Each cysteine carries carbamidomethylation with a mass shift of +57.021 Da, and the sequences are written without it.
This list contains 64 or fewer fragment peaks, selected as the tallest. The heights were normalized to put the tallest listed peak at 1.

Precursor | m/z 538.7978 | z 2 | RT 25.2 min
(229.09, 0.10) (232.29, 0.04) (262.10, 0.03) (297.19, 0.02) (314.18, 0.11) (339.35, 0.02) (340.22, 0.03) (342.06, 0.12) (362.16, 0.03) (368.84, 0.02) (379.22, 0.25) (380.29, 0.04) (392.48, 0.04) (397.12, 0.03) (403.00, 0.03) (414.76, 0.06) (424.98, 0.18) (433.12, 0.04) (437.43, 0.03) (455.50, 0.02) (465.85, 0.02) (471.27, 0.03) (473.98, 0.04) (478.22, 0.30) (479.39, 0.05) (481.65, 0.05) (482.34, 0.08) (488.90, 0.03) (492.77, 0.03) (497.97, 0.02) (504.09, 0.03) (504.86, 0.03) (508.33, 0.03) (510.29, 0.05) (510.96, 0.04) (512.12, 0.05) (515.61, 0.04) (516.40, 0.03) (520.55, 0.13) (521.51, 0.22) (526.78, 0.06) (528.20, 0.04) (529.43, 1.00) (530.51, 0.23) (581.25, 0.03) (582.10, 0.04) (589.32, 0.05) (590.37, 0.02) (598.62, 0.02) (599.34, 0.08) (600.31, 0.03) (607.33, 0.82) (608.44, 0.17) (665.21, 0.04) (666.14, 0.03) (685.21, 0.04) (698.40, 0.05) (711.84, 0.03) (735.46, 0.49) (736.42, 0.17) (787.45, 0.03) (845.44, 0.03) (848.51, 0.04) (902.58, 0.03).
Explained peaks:
229.09 → b3
232.29 → y2
314.18 → a4
342.06 → b4
362.16 → y3-NH3
379.22 → y3
380.29 → y3 isotope
424.98 → y7 2+
478.22 → y4
479.39 → y4 isotope
529.43 → precursor-H2O 2+
581.25 → b6-H2O
589.32 → y5-H2O
599.34 → b6
600.31 → b6 isotope
607.33 → y5
608.44 → y5 isotope
698.40 → b7
735.46 → y6
736.42 → y6 isotope
845.44 → b8
848.51 → y7
902.58 → b9
Rank 1: GGNLKEVFGR, 99%
Modifications: none
Molecular formula: C47H77N15O14
Error: +3.3 ppm
Cleavages seen: 7 of 9

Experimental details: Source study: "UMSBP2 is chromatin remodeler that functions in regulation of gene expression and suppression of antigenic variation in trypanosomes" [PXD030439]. The analysed material came from Trypanosoma brucei. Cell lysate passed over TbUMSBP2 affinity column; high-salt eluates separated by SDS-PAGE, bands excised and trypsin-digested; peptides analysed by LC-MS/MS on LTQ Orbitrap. Experimental condition: material: cell lysate; treatment: affinity pull-down with TbUMSBP2 bait; extract: high-salt eluate, SDS-PAGE gel band, tryptic digest. Protease used: trypsin. Fragmentation was carried out by CID, with LTQ Orbitrap as the instrument. Fragment tolerance: 0.5 m/z.